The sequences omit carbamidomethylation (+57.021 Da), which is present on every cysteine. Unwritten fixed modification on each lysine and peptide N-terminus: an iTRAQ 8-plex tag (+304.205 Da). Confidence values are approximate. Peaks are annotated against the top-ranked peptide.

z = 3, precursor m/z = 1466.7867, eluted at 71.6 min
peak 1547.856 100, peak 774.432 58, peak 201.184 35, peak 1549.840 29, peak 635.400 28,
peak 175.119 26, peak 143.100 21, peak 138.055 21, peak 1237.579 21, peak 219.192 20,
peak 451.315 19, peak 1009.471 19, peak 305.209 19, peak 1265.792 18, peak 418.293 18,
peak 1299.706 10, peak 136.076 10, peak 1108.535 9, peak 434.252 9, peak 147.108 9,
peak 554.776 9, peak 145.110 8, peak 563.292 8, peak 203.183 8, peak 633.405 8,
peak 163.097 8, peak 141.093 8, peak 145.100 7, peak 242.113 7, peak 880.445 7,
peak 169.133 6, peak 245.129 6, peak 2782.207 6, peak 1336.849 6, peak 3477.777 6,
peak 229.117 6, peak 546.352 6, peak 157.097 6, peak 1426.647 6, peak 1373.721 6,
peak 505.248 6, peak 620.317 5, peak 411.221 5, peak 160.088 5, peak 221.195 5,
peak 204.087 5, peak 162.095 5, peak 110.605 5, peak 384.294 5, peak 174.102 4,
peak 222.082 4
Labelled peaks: [(451.315, "y1 +K"), (635.400, "y3 +PS"), (1265.792, "y6 +PTK"), (633.405, "y6²⁺"), (1336.849, "y7 +A"), (434.252, "b1 +E"), (563.292, "b2 +E"), (620.317, "b3 +G"), (880.445, "b5 +PY"), (1009.471, "b6 +E"), (1108.535, "b7 +V"), (1237.579, "b8 +E"), (242.113, "int. PGS"), (411.221, "int. PLEA"), (136.076, "imm Y"), (305.209, "intact tag")]
Suggested sequence: EEGPYEVEVTYDGVPVPGSPFPLEAVAPTKPSK
Confidence: 90%
Modified residues: only the fixed ones
Calculated monoisotopic mass: 4397.3451 Da
Bonds covered: 11 of 32
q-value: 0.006
Species: Homo sapiens
Measured neutral mass: 4397.338 Da
Stretches of unproven order: P4-Y5, V9-V26, P28-K30, P31-S32

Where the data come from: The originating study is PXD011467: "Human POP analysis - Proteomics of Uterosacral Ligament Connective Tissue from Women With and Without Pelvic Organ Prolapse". The sample derives from Homo sapiens. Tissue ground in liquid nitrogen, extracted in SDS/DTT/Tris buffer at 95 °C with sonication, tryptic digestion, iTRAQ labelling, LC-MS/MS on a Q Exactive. Recorded for this sample: material: uterosacral ligament connective tissue. Digestion: trypsin. These spectra were measured on Q Exactive.